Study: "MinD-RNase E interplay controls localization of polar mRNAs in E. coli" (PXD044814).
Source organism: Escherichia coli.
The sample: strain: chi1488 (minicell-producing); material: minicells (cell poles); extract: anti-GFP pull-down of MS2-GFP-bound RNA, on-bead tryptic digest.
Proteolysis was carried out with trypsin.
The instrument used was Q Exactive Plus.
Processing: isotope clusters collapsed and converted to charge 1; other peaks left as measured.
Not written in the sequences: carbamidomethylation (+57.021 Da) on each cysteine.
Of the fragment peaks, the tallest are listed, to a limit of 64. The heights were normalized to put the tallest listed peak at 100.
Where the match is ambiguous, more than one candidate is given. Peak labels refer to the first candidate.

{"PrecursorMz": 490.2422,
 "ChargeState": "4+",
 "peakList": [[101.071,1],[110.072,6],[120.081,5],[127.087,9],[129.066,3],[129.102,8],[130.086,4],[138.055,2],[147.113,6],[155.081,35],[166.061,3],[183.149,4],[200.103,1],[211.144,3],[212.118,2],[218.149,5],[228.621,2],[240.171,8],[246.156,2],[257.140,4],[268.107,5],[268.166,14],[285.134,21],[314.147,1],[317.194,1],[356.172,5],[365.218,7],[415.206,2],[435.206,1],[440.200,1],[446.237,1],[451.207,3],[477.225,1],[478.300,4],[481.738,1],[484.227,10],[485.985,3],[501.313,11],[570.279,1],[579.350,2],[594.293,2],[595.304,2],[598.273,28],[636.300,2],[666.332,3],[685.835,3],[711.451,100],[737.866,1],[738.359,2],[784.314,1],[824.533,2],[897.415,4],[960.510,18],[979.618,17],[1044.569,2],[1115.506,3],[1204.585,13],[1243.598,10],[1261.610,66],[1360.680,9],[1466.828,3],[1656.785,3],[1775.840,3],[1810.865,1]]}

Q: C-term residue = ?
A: It is lysine (K).

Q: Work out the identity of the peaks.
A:
* 147.113 = y1
* 218.149 = y2
* 365.218 = y3
* 478.300 = y4
* 579.350 = y5
* 1204.585 = y10
* 1261.610 = y11
* 1360.680 = y12
* 737.866 = y13^2
* 1810.865 = y17
* 285.134 = b2
* 356.172 = b3
* 484.227 = b5
* 598.273 = b6
* 129.102 = y1-18
* 130.086 = y1-17
* 1243.598 = y11-18
* 1656.785 = y16-17
* 897.415 = b17-18^2
* 257.140 = a2
* 570.279 = a6
* 485.985 = prec-17^4
* 101.071 = AG-28 internal
* 129.066 = AG internal
* 200.103 = AGA internal
* 314.147 = AGAN internal
* 110.072 = imm H
* 120.081 = imm F

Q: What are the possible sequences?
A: FHAGANVGCGRDHTLFAK (0.99)

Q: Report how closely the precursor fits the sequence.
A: theoretical_mz=490.2417; error=+1.0 ppm.

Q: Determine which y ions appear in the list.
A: y1, y2, y3, y4, y5, y10, y11, y12, y13 and y17.